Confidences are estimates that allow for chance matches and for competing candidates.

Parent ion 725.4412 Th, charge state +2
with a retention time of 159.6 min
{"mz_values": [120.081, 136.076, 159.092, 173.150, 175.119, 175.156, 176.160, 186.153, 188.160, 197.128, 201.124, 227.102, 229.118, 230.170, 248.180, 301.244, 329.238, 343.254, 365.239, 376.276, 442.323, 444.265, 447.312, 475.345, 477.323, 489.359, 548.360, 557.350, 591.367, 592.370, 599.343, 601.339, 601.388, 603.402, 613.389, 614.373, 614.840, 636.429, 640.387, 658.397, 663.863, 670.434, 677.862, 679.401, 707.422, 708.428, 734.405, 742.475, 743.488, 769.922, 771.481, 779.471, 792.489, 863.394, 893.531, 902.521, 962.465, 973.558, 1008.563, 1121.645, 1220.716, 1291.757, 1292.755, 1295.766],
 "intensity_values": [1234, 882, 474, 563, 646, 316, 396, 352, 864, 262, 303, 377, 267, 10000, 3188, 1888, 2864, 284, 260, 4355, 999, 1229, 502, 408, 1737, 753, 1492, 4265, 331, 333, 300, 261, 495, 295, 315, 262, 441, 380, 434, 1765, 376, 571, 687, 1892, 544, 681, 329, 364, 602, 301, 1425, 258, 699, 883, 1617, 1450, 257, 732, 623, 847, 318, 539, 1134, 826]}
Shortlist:
1. (tmt)-VLDTIMATK(tmt)	0.99
Modifications: a TMT 6/10/11-plex tag on the N-terminus and a TMT 6/10/11-plex tag on K9
Matched intensity: 62%
Source protein: Protein mono-ADP-ribosyltransferase PARP14 (PARP14, Q460N5)
Peaks accounted for: 376.276: y1, 477.323: y2, 548.360: y3, 679.401: y4, 792.489: y5, 893.531: y6, 1008.563: y7, 1121.645: y8, 329.238: b1, 442.323: b2, 557.350: b3, 658.397: b4, 771.481: b5, 902.521: b6, 973.558: b7, 640.387: b4-18, 301.244: a1, 743.488: a5, 201.124: int LD-28, 229.118: int LD, 230.170: intact tag

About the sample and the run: Sample organism: Homo sapiens. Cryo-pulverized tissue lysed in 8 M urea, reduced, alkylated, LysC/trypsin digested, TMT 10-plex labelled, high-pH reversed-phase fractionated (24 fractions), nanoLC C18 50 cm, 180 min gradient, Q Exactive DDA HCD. Conditions of this sample: material: lung tissue; clinical group: never-smoker lung adenocarcinoma without EGFR or ALK alteration; extract: tryptic peptides, high-pH reversed-phase fraction, global proteome; fraction: 20. Protease: trypsin. Acquisition: HCD on Q Exactive.